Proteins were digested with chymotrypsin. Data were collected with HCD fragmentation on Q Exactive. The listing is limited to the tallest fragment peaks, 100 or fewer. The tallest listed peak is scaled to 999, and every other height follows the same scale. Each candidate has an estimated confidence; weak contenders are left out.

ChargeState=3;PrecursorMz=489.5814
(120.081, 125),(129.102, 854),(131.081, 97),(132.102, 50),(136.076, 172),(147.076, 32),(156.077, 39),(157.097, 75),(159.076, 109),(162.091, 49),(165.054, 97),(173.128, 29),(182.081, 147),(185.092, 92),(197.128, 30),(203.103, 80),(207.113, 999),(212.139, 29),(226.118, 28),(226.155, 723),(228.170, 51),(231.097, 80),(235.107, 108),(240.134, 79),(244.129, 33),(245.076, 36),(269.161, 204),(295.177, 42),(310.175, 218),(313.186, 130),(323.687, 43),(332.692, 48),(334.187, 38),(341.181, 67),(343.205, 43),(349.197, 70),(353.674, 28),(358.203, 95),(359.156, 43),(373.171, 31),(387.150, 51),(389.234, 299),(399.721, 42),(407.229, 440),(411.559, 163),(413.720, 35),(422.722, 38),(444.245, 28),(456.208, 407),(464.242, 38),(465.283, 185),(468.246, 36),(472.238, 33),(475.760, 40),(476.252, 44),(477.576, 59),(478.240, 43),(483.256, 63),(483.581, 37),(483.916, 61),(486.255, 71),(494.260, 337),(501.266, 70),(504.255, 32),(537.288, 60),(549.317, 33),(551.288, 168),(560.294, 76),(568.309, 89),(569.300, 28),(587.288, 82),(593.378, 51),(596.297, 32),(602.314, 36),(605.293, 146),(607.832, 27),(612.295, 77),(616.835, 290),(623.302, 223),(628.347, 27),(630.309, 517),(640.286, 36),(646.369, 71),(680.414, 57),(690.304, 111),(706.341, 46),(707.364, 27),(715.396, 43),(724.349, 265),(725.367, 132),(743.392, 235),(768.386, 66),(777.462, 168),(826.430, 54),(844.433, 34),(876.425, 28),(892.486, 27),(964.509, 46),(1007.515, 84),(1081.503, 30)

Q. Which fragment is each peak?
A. 630.31 (b6) | 407.23 (y3) | 494.26 (y4) | 724.35 (y6) | 743.39 (b7) | 623.30 (y5) | 310.18 (y2) | 136.08 (Y immonium) | 182.08 (y1) | 313.19 (int SPK) | 159.08 (b2) | 131.08 (a2) | 240.13 (b3-H2O) | 612.30 (b6-H2O) | 486.26 (int KDEL) | 501.27 (b5) | 483.26 (b5-H2O) | 483.92 (prec-H2O^3+ isotope) | 826.43 (b8-H2O) | 706.34 (y6-H2O) | 476.25 (y4-H2O) | 478.24 (b9-H2O^2+) | 715.40 (a7) | 295.18 (int SPK-H2O) | 422.72 (b8^2+) | 483.58 (prec-H2O^3+) | 602.31 (a6) | 413.72 (b8-H2O^2+) | 844.43 (b8) | 472.24 (int VKDE) | 596.30 (y10-H2O^2+) | 147.08 (y2-NH3^2+) | 373.17 (int KDE) | 1081.50 (y9) | 444.25 (int TVKD) | 353.67 (y6-H2O^2+)

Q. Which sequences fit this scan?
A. {"GTVKDELTESPKY": "90%"}

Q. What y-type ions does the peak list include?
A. y1, y2, y3, y4, y5, y6 and y9.